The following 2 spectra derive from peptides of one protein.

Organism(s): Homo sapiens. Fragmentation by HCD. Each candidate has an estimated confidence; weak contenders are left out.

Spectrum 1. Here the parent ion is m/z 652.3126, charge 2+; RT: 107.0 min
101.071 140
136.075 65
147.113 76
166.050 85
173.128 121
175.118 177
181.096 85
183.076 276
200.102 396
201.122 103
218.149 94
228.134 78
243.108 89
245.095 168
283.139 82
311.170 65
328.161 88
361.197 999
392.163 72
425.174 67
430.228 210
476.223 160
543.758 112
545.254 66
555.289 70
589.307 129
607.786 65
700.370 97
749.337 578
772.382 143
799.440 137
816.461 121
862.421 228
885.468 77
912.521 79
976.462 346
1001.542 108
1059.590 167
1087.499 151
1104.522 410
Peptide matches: {"AQQNIC(+57.02)LDWR": "near certain"}
Interpreted peaks: y2 = 361.197, y5 = 749.337, y8 = 1104.522, b2 = 200.102, y7 = 976.462, b2-NH3 = 183.076, y6 = 862.421, y1 = 175.118, y3 = 476.223, y8-NH3 = 1087.499, imm(Q) = 101.071, y4 = 589.307, y8-H2O++ = 543.758, internal-QN = 243.108, b3 = 328.161, internal-NI = 228.134, b5 = 555.289, b4-NH3 = 425.174, y9-H2O++ = 607.786

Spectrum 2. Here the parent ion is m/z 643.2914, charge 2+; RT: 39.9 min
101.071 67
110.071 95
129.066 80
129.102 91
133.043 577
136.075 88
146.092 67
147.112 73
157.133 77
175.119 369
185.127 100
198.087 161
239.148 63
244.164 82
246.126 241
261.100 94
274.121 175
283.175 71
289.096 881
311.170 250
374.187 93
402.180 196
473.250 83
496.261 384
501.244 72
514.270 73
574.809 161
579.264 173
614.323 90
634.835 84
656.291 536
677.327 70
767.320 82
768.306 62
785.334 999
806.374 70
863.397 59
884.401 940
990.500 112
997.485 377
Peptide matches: {"GAC(+57.02)LVEC(+57.02)PSHR": "near certain"}
Interpreted peaks: y6 = 785.334, y7 = 884.401, b3 = 289.096, imm(C(cam)) = 133.043, y5 = 656.291, y4 = 496.261, y8 = 997.485, y1 = 175.119, internal-C(+57.02)L-CO = 246.126, b4 = 402.180, internal-C(+57.02)L = 274.121, y9++ = 579.264, imm(H) = 110.071, a3 = 261.100, a4 = 374.187, a5 = 473.250, y6-H2O = 767.320, b2 = 129.066, b5 = 501.244, a2 = 101.071, y6-NH3 = 768.306

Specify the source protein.
Mucin-2 (MUC2, Q02817).